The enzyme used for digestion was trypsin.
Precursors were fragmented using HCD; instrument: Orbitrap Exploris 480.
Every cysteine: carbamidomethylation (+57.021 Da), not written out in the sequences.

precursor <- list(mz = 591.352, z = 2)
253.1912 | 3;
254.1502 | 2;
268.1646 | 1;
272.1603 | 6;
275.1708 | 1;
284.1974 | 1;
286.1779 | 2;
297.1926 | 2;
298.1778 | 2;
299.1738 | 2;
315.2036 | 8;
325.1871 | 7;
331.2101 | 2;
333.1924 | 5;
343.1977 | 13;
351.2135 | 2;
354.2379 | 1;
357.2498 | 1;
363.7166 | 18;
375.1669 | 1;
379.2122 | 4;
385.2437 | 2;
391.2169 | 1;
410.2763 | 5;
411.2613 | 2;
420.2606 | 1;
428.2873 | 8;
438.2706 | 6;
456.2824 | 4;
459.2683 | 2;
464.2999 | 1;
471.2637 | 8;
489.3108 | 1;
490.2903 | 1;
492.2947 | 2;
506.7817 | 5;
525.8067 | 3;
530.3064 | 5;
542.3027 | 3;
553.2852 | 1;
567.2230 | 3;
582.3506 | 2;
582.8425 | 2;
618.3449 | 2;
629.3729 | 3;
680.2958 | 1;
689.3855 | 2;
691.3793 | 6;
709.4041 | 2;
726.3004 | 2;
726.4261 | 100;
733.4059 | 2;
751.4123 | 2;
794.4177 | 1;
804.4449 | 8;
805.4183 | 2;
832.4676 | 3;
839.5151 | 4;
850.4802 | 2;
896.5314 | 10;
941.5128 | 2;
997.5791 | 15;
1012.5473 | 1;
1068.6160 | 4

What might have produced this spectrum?
- IATGLPVAQGVR (prob. 99%)

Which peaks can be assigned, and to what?
mz,ion
726.4261,y7+
363.7166,y7++
997.5791,y10+
343.1977,b4+
896.5314,y9+
428.2873,a5+
315.2036,a4+
325.1871,b4-H2O+
272.1603,internal-TGL
438.2706,b5-H2O+
530.3064,y5+
1068.6160,y11+
456.2824,b5+
839.5151,y8+
629.3729,y6+
525.8067,y11-H2O++
582.3506,precursor-H2O++
286.1779,b3+
299.1738,internal-VAQ
331.2101,y3+
709.4041,y7-NH3+
254.1502,internal-TGL-H2O
582.8425,precursor-NH3++
459.2683,y4+
420.2606,y8++
490.2903,y10-H2O++
268.1646,b3-H2O+

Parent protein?
OB-fold nucleic acid binding domain protein (MXAN_2808, Q1D8J8), residues 187 to 198.

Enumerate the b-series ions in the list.
b3, b4 and b5.